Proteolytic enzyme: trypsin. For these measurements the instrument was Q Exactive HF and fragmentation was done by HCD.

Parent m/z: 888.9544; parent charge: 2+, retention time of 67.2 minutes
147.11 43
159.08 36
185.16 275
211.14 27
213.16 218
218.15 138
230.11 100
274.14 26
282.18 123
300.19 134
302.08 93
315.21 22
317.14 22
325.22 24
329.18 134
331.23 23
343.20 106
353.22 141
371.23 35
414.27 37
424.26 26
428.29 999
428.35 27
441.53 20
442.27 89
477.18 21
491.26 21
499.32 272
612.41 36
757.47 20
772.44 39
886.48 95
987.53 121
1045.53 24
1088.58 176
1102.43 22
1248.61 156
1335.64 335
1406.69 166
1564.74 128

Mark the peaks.
147.11 (y1+ +K), 218.15 (y2+ +A), 331.23 (y3+ +L), 428.29 (y4+ +P), 499.32 (y5+ +A), 612.41 (y6+ +L), 772.44 (y7+ +C(cam)), 886.48 (y8+ +N), 987.53 (y9+ +T), 1088.58 (y10+ +T), 1248.61 (y11+ +C(cam)), 1335.64 (y12+ +S), 1564.74 (y15+ +SAA), 213.16 (b2+ +IV), 300.19 (b3+ +S), 371.23 (b4+ +A), 442.27 (b5+ +A), 282.18 (b3-H2O+), 353.22 (b4-H2O+), 424.26 (b5-H2O+), 185.16 (a2+), 414.27 (a5+), 159.08 (internal SA), 211.14 (internal PL), 230.11 (internal SAA), 317.14 (internal TTN), 329.18 (internal VSAA), 477.18 (internal C(cam)TTN)

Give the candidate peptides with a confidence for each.
IVSAASC(cam)TTNC(cam)LAPLAK
Confidence: high, 99%

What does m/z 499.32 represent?
m/z 499.32 represents y5+, namely the last 5 residues (APLAK), charge 1+.